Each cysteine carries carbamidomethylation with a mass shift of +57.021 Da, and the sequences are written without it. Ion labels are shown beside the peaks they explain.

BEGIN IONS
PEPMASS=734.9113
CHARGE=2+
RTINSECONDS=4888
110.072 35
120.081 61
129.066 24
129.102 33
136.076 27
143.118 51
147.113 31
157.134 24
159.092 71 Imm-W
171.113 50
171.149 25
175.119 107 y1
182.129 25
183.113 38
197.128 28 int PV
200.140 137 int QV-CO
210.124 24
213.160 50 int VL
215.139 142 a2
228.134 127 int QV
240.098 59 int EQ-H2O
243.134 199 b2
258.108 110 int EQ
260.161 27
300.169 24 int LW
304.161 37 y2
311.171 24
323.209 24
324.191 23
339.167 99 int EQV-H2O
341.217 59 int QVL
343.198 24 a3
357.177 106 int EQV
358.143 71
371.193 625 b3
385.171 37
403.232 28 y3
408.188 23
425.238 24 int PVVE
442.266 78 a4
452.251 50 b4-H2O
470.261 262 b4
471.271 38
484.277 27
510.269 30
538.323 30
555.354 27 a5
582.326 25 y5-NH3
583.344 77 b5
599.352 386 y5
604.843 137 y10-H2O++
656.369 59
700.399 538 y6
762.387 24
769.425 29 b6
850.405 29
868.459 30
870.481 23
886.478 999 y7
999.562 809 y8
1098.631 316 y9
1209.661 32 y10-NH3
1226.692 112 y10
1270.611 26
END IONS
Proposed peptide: IEQVLWTPVVER (confidence 99%)
Modifications: none; Chemical formula: C68H109N17O19; Theoretical neutral mass: 1467.8086 Da; Mass error: -0.4 ppm; Intensity explained: 86%; Bonds covered: 9 of 11; Protein: EF-P lysine aminoacylase GenX (LMG27198_15170, A0A9W6LRE2); Residues: 332-343; Order taken from the database: I1-E2, P8-V9

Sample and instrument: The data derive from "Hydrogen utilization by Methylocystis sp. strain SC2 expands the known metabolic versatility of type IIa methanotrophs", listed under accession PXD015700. Sampled organism(s): Methylocystis hydrogenophila. Experimental condition: strain: SC2; material: cells. For digestion, trypsin was used. Data acquired on Q Exactive.